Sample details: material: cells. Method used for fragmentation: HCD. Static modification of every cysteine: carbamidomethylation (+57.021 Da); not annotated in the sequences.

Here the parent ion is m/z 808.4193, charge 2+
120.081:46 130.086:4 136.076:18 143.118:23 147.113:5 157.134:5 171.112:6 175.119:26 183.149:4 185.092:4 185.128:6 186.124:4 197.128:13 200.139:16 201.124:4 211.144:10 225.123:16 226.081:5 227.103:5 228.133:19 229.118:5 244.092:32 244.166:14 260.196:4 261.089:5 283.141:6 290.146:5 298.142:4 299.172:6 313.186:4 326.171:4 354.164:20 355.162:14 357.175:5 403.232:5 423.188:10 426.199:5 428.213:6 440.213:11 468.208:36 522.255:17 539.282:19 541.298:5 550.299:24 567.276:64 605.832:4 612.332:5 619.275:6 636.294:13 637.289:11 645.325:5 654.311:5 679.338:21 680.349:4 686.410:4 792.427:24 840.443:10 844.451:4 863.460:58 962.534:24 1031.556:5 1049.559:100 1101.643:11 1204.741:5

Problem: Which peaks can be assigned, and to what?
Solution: 120.081 -> imm F | 143.118 -> internal-VA-CO | 157.134 -> internal-AL-CO | 171.112 -> internal-VA | 175.119 -> y1 | 185.128 -> internal-AL | 197.128 -> a2 | 201.124 -> internal-LD-CO | 225.123 -> b2 | 226.081 -> internal-EN-H2O | 229.118 -> internal-LD | 244.092 -> internal-EN | 290.146 -> y2 | 326.171 -> a3 | 354.164 -> b3 | 357.175 -> internal-LEN | 403.232 -> y3 | 440.213 -> a4 | 468.208 -> b4 | 539.282 -> a5 | 550.299 -> y4 | 567.276 -> b5 | 636.294 -> b6-H2O | 637.289 -> b6-NH3 | 654.311 -> b6 | 679.338 -> y5 | 792.427 -> y6 | 863.460 -> y7 | 962.534 -> y8 | 1031.556 -> y9-H2O | 1049.559 -> y9

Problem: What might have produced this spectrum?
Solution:
#1 [-17.0265]-QLENVSVALEFLDR (near certain)

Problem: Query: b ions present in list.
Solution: b2, b3, b4, b5 and b6.

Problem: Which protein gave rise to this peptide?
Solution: Filamin-A (FLNA, P21333), residues 103 to 116; it is shared, with other genes numbering 1.

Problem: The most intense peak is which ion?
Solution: Peak m/z 1049.559 -> y9: the last 9 residues (SVALEFLDR), charge 1+.